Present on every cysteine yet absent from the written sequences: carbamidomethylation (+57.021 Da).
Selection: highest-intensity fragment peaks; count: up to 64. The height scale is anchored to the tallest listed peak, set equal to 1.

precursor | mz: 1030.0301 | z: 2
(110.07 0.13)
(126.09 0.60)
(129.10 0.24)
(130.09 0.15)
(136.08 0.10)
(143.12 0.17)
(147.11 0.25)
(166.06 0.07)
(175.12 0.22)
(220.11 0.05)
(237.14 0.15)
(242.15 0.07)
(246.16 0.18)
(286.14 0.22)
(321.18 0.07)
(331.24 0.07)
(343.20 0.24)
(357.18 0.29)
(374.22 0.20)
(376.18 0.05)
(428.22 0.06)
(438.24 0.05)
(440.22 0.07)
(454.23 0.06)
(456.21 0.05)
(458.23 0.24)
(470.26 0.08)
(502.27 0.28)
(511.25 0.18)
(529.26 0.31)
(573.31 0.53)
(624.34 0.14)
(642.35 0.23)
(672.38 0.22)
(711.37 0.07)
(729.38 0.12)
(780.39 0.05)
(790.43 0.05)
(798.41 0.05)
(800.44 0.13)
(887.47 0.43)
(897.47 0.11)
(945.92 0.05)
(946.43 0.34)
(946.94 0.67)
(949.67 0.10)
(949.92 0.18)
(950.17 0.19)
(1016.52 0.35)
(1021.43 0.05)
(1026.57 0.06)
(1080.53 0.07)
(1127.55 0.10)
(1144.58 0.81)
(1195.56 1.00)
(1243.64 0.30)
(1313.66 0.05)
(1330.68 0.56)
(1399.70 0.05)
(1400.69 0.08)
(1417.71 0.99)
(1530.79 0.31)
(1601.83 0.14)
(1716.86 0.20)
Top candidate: [Acetyl]-TAKDALSSVQESQVAQQAR
How sure: 0.98
Calculated mass: 2058.0342 Da; Share of listed intensity explained: 60%; Cleavages seen: 16 of 18; Source protein: Apolipoprotein C-III (APOC3, P02656); Observed mass: 2058.046 Da; Residues the ladder does not order: T1-K3
Ions assigned:
(110.07 0.13) = ?
(126.09 0.60) = ?
(129.10 0.24) = ?
(130.09 0.15) = ?
(136.08 0.10) = ?
(143.12 0.17) = ?
(147.11 0.25) = ?
(166.06 0.07) = ?
(175.12 0.22) = y1
(220.11 0.05) = ?
(237.14 0.15) = ?
(242.15 0.07) = ?
(246.16 0.18) = y2
(286.14 0.22) = ?
(321.18 0.07) = ?
(331.24 0.07) = ?
(343.20 0.24) = b3
(357.18 0.29) = int(VQE)
(374.22 0.20) = y3
(376.18 0.05) = ?
(428.22 0.06) = ?
(438.24 0.05) = ?
(440.22 0.07) = b4-18
(454.23 0.06) = ?
(456.21 0.05) = ?
(458.23 0.24) = b4
(470.26 0.08) = ?
(502.27 0.28) = y4
(511.25 0.18) = b5-18
(529.26 0.31) = b5
(573.31 0.53) = y5
(624.34 0.14) = b6-18
(642.35 0.23) = b6
(672.38 0.22) = y6
(711.37 0.07) = b7-18
(729.38 0.12) = b7
(780.39 0.05) = ?
(790.43 0.05) = ?
(798.41 0.05) = b8-18
(800.44 0.13) = y7
(887.47 0.43) = y8
(897.47 0.11) = b9-18
(945.92 0.05) = ?
(946.43 0.34) = ?
(946.94 0.67) = ?
(949.67 0.10) = ?
(949.92 0.18) = ?
(950.17 0.19) = ?
(1016.52 0.35) = y9
(1021.43 0.05) = ?
(1026.57 0.06) = ?
(1080.53 0.07) = ?
(1127.55 0.10) = y10-17
(1144.58 0.81) = y10
(1195.56 1.00) = ?
(1243.64 0.30) = y11
(1313.66 0.05) = y12-17
(1330.68 0.56) = y12
(1399.70 0.05) = y13-18
(1400.69 0.08) = y13-17
(1417.71 0.99) = y13
(1530.79 0.31) = y14
(1601.83 0.14) = y15
(1716.86 0.20) = y16

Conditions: The sample was taken from Homo sapiens. Sample details: material: blood plasma; clinical group: obesity; extract: undepleted plasma digest. Protein cleavage by trypsin. The fragments were produced by HCD.